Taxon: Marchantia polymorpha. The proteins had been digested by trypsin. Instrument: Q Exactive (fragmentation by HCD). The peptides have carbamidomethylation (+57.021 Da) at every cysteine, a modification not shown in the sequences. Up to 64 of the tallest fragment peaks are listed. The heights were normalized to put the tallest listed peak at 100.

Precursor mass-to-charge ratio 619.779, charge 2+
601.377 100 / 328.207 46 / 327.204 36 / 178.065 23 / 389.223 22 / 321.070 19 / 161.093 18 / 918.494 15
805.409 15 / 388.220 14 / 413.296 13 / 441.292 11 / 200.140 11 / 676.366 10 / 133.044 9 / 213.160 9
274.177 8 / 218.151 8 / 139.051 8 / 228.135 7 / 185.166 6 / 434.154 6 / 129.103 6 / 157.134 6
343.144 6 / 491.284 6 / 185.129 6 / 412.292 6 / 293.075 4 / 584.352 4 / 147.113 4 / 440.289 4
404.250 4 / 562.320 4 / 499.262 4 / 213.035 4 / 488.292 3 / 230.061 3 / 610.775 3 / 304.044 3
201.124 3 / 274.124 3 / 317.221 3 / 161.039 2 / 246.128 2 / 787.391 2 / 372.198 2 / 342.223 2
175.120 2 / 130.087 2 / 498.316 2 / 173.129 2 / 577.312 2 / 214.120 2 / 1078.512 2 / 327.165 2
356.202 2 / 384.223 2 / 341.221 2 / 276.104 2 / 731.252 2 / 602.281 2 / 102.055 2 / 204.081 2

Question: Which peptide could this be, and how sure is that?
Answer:
#1 CCLENASSVAK - 99%

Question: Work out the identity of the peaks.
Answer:
  147.113 y1
  218.151 y2
  317.221 y3
  404.250 y4
  491.284 y5
  562.320 y6
  676.366 y7
  805.409 y8
  918.494 y9
  1078.512 y10
  321.070 b2
  434.154 b3
  129.103 y1-H2O
  130.087 y1-NH3
  200.140 y2-H2O
  201.124 y2-NH3
  787.391 y8-H2O
  731.252 b6-NH3
  133.044 a1
  293.075 a2
  610.775 precursor-H2O²⁺
  102.055 imm(E)

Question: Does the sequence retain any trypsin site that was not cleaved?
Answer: No, none.

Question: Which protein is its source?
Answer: RuBisCO large subunit-binding protein subunit beta, chloroplastic (AXG93_3040s1370, A0A176VZV5), residues 572 to 582.